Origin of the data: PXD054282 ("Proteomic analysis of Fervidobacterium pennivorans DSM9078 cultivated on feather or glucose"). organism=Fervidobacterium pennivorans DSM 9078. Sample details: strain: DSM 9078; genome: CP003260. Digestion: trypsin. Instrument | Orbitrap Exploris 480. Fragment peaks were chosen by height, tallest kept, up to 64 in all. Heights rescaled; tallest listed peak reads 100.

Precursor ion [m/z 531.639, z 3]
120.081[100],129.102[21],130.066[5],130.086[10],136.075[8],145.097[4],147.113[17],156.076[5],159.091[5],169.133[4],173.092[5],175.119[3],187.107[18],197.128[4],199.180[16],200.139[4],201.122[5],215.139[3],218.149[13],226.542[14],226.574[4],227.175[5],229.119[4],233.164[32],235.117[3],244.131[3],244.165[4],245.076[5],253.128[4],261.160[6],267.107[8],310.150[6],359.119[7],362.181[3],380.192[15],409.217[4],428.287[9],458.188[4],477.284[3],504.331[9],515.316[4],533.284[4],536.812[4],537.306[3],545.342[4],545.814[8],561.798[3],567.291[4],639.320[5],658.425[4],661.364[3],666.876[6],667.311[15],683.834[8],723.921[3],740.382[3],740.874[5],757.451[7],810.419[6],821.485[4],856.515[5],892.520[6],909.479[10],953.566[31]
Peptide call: FLLEHPVEISPLAK
Posterior probability: 99%
Modifications: none
Share of listed intensity explained: 63%
Bond coverage: 9 of 13
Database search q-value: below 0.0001
Taxon: Fervidobacterium pennivorans
Neutral mass: 1591.895 Da
Residues whose order the peaks leave open: F1-L2, L3-E4, E8-I9, P11-L12
Peak labels: 120.08 [Imm-F], 129.10 [y1-H2O], 130.09 [y1-NH3], 147.11 [y1], 169.13 [PV-CO internal], 197.13 [PV internal], 199.18 [LL-CO internal], 200.14 [y2-H2O], 201.12 [y2-NH3], 218.15 [y2], 227.18 [LL internal], 229.12 [VE internal], 233.16 [a2], 235.12 [HP internal], 261.16 [b2], 267.11 [EH internal], 362.18 [LEH-H2O internal], 380.19 [LEH internal], 428.29 [y4], 477.28 [y9++], 515.32 [y5], 536.81 [y10-H2O++], 537.31 [y10-NH3++], 545.81 [y10++], 666.88 [y12++], 757.45 [y7], 856.52 [y8], 953.57 [y9]